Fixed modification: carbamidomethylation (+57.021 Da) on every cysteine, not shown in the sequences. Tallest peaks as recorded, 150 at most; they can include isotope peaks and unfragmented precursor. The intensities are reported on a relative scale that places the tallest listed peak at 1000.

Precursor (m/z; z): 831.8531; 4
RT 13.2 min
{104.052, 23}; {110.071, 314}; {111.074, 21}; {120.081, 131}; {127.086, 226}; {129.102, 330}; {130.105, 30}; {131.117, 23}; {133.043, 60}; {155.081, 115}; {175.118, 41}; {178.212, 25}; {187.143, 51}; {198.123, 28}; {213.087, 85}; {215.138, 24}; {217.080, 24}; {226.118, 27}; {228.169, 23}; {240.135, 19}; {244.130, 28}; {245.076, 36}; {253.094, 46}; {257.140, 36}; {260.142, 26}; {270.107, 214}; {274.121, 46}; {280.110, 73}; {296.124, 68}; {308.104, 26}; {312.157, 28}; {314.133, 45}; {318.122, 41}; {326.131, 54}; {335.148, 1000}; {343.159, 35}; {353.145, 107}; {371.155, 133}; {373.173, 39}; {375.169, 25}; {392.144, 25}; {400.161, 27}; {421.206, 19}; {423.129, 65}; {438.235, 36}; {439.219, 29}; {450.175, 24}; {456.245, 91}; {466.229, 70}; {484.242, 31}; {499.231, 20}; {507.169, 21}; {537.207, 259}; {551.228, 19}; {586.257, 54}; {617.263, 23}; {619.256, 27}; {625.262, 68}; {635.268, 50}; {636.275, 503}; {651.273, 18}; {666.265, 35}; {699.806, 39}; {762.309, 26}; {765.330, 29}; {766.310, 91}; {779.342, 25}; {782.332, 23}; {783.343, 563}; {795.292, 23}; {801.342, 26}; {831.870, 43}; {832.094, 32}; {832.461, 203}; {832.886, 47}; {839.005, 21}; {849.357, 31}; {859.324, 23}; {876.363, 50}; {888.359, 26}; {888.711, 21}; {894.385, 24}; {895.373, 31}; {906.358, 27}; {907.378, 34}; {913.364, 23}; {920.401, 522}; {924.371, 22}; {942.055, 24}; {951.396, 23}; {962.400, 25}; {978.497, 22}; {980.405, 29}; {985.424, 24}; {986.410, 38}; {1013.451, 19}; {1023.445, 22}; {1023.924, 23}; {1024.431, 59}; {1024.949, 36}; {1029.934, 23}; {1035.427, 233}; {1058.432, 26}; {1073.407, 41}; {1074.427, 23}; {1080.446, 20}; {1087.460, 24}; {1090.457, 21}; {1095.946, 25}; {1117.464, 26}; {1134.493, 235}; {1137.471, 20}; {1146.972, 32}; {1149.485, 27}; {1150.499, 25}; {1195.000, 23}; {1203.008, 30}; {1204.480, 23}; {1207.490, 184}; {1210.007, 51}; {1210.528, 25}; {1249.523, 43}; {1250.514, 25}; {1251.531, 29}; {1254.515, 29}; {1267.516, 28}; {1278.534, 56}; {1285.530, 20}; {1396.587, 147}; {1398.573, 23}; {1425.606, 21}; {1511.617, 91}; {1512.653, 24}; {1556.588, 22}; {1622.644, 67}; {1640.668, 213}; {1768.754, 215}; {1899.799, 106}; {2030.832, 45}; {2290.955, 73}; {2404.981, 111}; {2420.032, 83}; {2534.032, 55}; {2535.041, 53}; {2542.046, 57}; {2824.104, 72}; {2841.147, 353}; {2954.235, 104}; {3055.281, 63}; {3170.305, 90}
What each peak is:
m/z 175.118: y1
m/z 335.148: y2
m/z 450.175: y3
m/z 537.207: y4
m/z 636.275: y5
m/z 783.343: y6
m/z 920.401: y7
m/z 1035.427: y8
m/z 1134.493: y9
m/z 1249.523: y10
m/z 625.262: y10^2
m/z 1396.587: y11
m/z 1511.617: y12
m/z 1640.668: y13
m/z 1768.754: y14
m/z 1899.799: y15
m/z 1210.007: y19^2
m/z 2534.032: y20
m/z 894.385: y21^3
m/z 2841.147: y22
m/z 2954.235: y23
m/z 985.424: y23^3
m/z 3055.281: y24
m/z 3170.305: y25
m/z 155.081: b2
m/z 270.107: b3
m/z 371.155: b4
m/z 484.242: b5
m/z 906.358: b8
m/z 1149.485: b10
m/z 1278.534: b11
m/z 1425.606: b12
m/z 1095.946: b18^2
m/z 2404.981: b20
m/z 1203.008: b20^2
m/z 2542.046: b21
m/z 318.122: y2-NH3
m/z 217.080: y3-NH3^2
m/z 765.330: y6-H2O
m/z 766.310: y6-NH3
m/z 1117.464: y9-NH3
m/z 1622.644: y13-H2O
m/z 876.363: y14-NH3^2
m/z 2824.104: y22-NH3
m/z 353.145: b4-H2O
m/z 466.229: b5-H2O
m/z 888.359: b8-H2O
m/z 127.086: a2
m/z 343.159: a4
m/z 456.245: a5
m/z 187.143: internal TL-CO
m/z 213.087: internal PD
m/z 215.138: internal TL
m/z 244.130: internal DK
m/z 245.076: internal DE
m/z 253.094: internal DH
m/z 260.142: internal MK
m/z 274.121: internal LC
m/z 280.110: internal CF-CO
m/z 296.124: internal PDT-H2O
m/z 308.104: internal CF
m/z 314.133: internal PDT
m/z 373.173: internal KDE
m/z 375.169: internal TLC
m/z 392.144: internal DEF
m/z 400.161: internal DHF
m/z 423.129: internal CFD
m/z 499.231: internal VDHF
m/z 507.169: internal EDFD
m/z 551.228: internal CFDK
m/z 104.052: imm(M)
m/z 110.071: imm(H)
m/z 120.081: imm(F)
m/z 133.043: imm(C(cam))
m/z 111.074: imm(H)+i
m/z 2535.041: y20+i
Shortlist:
1. GPDTLCFDKDEFMKEDFDVDHFVSDCR [0.99]
Modified residues: only the fixed ones | Molecular formula: C143H206N36O50S3 | Calculated mass: 3323.3846 Da | Error: -0.4 ppm | Cleavages seen: 24 of 26 | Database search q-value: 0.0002

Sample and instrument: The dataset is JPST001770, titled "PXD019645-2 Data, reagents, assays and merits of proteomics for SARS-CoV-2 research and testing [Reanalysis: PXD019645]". The study provides deep-scale proteomes of cell lines used in SARS-CoV-2 research (Calu-3, Caco-2, ACE2-transfected A549 and Vero E6) and follows proteome changes in Vero E6 cells on viral infection. It also builds spectral libraries for DIA and PRM assays of SARS-CoV-2 proteins. Enzyme used for proteolysis: trypsin. The spectra were recorded on Orbitrap Fusion Lumos.